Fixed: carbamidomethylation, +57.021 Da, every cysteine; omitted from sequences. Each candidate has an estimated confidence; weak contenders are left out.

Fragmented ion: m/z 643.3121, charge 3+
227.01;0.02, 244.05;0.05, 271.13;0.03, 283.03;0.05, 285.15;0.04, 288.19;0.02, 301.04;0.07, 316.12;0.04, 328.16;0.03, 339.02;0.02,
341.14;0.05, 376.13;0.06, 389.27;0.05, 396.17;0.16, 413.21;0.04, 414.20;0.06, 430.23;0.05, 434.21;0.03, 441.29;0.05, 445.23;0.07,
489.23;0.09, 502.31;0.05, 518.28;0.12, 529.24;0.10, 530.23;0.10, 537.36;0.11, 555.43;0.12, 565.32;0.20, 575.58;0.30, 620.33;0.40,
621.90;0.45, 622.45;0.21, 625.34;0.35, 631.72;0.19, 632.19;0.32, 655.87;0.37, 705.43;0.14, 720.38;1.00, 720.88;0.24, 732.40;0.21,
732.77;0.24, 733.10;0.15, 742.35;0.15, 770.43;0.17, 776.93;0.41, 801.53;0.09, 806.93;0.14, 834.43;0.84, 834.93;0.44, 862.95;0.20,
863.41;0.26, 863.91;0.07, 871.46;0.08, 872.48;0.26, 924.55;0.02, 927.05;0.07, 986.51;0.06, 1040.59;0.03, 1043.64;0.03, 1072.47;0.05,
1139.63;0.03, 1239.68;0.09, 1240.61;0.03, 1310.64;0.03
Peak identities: {"376.13": "y4", "489.23": "y5 +L", "742.35": "y15^2", "806.93": "y16^2 +E", "872.48": "y17^2 +M", "316.12": "b3 +ALM", "445.23": "b4 +E", "705.43": "b6 +FL", "986.51": "b9 +SGH", "1043.64": "b10 +G", "1239.68": "b12 +PV", "620.33": "b12^2", "1310.64": "b13 +A", "655.87": "b13^2", "720.38": "b14^2 +E", "776.93": "b15^2 +L", "834.43": "b16^2 +D", "862.95": "b17^2 +G", "927.05": "b18^2 +Q", "244.05": "y3-NH3", "770.43": "y8-H2O", "288.19": "a3", "1240.61": "b12+i"}
Putative peptide: ALMEFLSGHGPVAELDGQG (confident)
Organism: Acidithiobacillus caldus; Stretches of unproven order: A1-L2, F5-L6, S7-H9, P11-V12

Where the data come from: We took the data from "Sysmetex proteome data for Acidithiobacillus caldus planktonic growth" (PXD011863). Source organism: Acidithiobacillus caldus. Experimental condition: material: planktonic cells. Digestion protease: trypsin. What were the spectra measured on? LTQ Orbitrap Elite. MS2 resolution: low (0.5 m/z tolerance).